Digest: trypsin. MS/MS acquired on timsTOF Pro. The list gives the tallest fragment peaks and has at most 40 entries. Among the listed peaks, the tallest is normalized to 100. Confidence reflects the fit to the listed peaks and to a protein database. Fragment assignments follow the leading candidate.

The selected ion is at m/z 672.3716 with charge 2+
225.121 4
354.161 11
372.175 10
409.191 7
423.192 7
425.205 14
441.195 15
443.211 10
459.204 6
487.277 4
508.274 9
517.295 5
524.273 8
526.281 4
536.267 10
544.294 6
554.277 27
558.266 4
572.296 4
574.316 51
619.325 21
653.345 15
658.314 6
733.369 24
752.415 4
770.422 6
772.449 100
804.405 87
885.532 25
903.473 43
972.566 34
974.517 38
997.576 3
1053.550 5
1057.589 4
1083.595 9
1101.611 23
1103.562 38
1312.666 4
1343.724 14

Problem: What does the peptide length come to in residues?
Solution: 12 residues.

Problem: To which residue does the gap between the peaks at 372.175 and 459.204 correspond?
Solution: Peak-to-peak difference 87.029; matches serine (S), residue mass 87.032.

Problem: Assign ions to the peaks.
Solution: b2-H2O 225.121 | b3-H2O 354.161 | b3 372.175 | b4-H2O 441.195 | b4 459.204 | y4 517.295 | a5 544.294 | b5-H2O 554.277 | b5 572.296 | y5 574.316 | b6-H2O 653.345 | b7-H2O 752.415 | b7 770.422 | y7 772.449 | y8 885.532 | y9 972.566 | y10-H2O 1083.595 | y10 1101.611

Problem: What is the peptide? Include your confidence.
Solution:
1. ELESIVVGEIQK | confident
Probably co-isolated: ELEAVANPIMMK (2+), giving y3 409.191 | b4 443.211 | y5 619.325 | y6 733.369 | y7 804.405 | y8 903.473